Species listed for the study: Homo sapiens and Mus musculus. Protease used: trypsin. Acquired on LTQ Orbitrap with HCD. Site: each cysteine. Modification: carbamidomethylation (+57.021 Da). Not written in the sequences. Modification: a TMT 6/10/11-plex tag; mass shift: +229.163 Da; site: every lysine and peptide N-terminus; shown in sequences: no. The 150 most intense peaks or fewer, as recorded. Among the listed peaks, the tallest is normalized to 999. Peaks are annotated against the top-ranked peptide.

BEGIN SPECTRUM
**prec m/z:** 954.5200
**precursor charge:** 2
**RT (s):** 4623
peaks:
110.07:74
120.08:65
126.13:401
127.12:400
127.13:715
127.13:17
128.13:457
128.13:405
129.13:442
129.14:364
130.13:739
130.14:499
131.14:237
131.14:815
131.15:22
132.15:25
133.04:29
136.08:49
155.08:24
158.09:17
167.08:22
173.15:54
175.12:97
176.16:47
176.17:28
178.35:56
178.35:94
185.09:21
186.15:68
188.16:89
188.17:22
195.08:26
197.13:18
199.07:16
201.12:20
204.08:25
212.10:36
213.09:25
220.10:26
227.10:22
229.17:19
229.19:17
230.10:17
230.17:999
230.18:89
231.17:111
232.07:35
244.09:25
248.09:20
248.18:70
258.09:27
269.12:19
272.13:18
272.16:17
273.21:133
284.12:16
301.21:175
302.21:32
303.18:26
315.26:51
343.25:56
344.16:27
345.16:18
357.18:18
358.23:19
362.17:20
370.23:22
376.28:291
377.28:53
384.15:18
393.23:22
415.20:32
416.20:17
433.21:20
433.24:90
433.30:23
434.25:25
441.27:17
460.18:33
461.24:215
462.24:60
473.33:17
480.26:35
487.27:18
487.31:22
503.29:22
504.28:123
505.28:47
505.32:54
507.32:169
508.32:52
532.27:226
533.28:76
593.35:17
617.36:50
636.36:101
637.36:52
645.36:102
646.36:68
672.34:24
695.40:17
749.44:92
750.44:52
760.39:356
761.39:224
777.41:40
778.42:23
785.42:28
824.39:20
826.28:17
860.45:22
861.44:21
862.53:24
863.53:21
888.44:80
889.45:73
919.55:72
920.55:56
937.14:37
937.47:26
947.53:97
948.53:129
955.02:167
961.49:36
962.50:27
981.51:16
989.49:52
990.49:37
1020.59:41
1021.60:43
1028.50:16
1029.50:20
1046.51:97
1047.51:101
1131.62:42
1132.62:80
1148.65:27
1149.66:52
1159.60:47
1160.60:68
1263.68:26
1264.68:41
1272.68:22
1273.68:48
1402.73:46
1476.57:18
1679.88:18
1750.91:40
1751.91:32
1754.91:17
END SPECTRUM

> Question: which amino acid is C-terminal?
Residue: lysine (K).

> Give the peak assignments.
126.13 [tag reporter] | 127.12 [tag reporter] | 127.13 [tag reporter] | 127.13 [tag reporter] | 128.13 [tag reporter] | 128.13 [tag reporter] | 129.13 [tag reporter] | 129.14 [tag reporter] | 130.13 [tag reporter] | 130.14 [tag reporter] | 131.14 [tag reporter] | 131.14 [tag reporter] | 131.15 [tag reporter] | 132.15 [tag reporter iso1] | 133.04 [imm. C(cam)] | 230.17 [tag ion] | 231.17 [tag ion iso1] | 272.16 [internal TGL] | 273.21 [a1] | 301.21 [b1] | 302.21 [b1 iso1] | 345.16 [internal CAL] | 357.18 [internal LDQ] | 376.28 [y1] | 377.28 [y1 iso1] | 433.24 [a2] | 434.25 [a2 iso1] | 460.18 [internal CALD] | 461.24 [b2] | 462.24 [b2 iso1] | 504.28 [a3] | 505.28 [a3 iso1] | 507.32 [y2] | 508.32 [y2 iso1] | 532.27 [b3] | 533.28 [b3 iso1] | 617.36 [a4] | 636.36 [y3] | 637.36 [y3 iso1] | 645.36 [b4] | 646.36 [b4 iso1] | 749.44 [y4] | 750.44 [y4 iso1] | 760.39 [b5] | 761.39 [b5 iso1] | 860.45 [a6] | 862.53 [y5] | 863.53 [y5 iso1] | 888.44 [b6] | 889.45 [b6 iso1] | 919.55 [y6] | 920.55 [y6 iso1] | 961.49 [a7] | 962.50 [a7 iso1] | 989.49 [b7] | 990.49 [b7 iso1] | 1020.59 [y7] | 1021.60 [y7 iso1] | 1028.50 [b8-H2O] | 1029.50 [b8-H2O iso1] | 1046.51 [b8] | 1047.51 [b8 iso1] | 1131.62 [y8-NH3] | 1148.65 [y8] | 1159.60 [b9] | 1263.68 [y9] | 1272.68 [b10]

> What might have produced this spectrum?
ACALDQTGLLEMK (prob. 99%)

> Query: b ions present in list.
b1, b2, b3, b4, b5, b6, b7, b8, b9 and b10.

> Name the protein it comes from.
Protein transport protein Sec23A (SEC23A, Q15436, Homo sapiens), residues 349 to 361; it is shared, with other genes numbering 3.

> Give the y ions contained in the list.
y1, y2, y3, y4, y5, y6, y7, y8 and y9.